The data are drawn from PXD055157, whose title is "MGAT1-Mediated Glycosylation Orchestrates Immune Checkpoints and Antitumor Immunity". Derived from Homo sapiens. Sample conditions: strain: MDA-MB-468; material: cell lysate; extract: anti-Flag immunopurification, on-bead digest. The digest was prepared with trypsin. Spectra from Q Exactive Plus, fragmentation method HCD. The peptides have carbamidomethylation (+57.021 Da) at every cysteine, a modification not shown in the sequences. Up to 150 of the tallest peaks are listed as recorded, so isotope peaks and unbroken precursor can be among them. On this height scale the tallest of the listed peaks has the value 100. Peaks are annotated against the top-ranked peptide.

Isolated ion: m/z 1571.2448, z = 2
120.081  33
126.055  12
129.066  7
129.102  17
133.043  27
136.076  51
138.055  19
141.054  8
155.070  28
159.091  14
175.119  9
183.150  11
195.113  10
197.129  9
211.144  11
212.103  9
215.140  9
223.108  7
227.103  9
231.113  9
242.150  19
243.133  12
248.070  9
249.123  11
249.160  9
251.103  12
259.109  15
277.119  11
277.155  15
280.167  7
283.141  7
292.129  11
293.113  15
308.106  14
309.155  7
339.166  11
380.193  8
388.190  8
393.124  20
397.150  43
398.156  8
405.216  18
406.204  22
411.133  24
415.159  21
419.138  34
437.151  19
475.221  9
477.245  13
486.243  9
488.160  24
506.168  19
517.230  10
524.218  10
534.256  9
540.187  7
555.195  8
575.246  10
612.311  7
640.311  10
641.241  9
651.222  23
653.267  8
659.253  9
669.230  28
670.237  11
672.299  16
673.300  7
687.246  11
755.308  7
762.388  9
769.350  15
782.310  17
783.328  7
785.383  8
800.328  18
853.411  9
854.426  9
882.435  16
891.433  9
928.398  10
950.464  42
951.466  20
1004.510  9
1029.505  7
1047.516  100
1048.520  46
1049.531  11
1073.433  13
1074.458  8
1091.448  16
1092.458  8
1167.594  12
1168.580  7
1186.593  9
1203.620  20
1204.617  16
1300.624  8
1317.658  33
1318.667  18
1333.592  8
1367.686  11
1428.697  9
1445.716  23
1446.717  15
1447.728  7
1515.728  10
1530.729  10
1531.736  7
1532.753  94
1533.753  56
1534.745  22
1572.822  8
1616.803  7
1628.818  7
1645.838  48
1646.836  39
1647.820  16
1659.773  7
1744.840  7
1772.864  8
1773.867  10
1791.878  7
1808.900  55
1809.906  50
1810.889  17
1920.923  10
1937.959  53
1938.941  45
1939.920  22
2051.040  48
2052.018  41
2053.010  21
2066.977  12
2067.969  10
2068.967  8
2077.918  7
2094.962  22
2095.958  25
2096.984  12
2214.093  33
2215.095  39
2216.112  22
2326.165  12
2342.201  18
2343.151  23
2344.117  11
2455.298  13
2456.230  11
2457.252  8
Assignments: 853.41: y(7); 950.46: y(8) +P; 1047.52: y(9) +P; 1203.62: y(10) +R; 1317.66: y(11) +N; 1445.72: y(12) +Q; 1532.75: y(13) +S; 1645.84: y(14) +L; 1808.90: y(15) +Y; 1937.96: y(16) +E; 2051.04: y(17) +L; 2214.09: y(18) +Y; 277.12: b(2) +EF; 437.15: b(3) +C; 687.25: b(5) +SY; 800.33: b(6) +L; 928.40: b(7) +Q; 1091.45: b(8) +Y; 1333.59: b(10) +LE; 2094.96: b(16); 1029.51: y(9)-H2O; 1186.59: y(10)-NH3; 1300.62: y(11)-NH3; 1428.70: y(12)-NH3; 1515.73: y(13)-NH3; 1628.82: y(14)-NH3; 1791.88: y(15)-NH3; 1920.92: y(16)-NH3; 259.11: b(2)-H2O; 419.14: b(3)-H2O; 506.17: b(4)-H2O; 669.23: b(5)-H2O; 1073.43: b(8)-H2O; 249.12: a(2); 659.25: a(5); 2066.98: a(16); 195.11: internal-PP; 212.10: internal-PN; 215.14: internal-LE-CO; 223.11: internal-SY-CO; 242.15: internal-LQ; 243.13: internal-LE; 248.07: internal-CS; 249.16: internal-YL-CO; 251.10: internal-SY; 277.16: internal-YL; 283.14: internal-PNA; 292.13: internal-QY; 293.11: internal-EY; 308.11: internal-FC; 309.16: internal-PPN; 380.19: internal-PPNA; 393.12: internal-CSY-H2O; 405.22: internal-YLQ; 411.13: internal-CSY; 477.25: internal-PPPNA; 486.24: internal-SQNR; 524.22: internal-CSYL; 534.26: internal-QYLE; 575.25: internal-PNAYE; 640.31: internal-PPPNAY; 672.30: internal-PPNAYE; 120.08: immonium F; 133.04: immonium C(cam); 136.08: immonium Y; 670.24: b(5)-H2O+i; 673.30: internal-PPNAYE+i; 951.47: y(8)+i; 1048.52: y(9)+i; 1049.53: y(9)+2i; 1092.46: b(8)+i; 1204.62: y(10)+i; 1318.67: y(11)+i; 1446.72: y(12)+i; 1447.73: y(12)+2i; 1533.75: y(13)+i; 1534.75: y(13)+2i; 1646.84: y(14)+i; 1809.91: y(15)+i; 2067.97: a(16)+i; 2068.97: a(16)+2i; 2095.96: b(16)+i; 2215.10: y(18)+i; 2216.11: y(18)+2i
ID: EFCSYLQYLEYLSQNRPPPNAYELF
Certainty: confident
Molecular formula: C146H205N33O43S | Mass error: +5.1 ppm | Cleavages seen: 16 of 24 | Taxon: Homo sapiens | Termini: one end was not made by the enzyme | Residues the ladder does not order: E1-F2, S4-Y5, P19-F25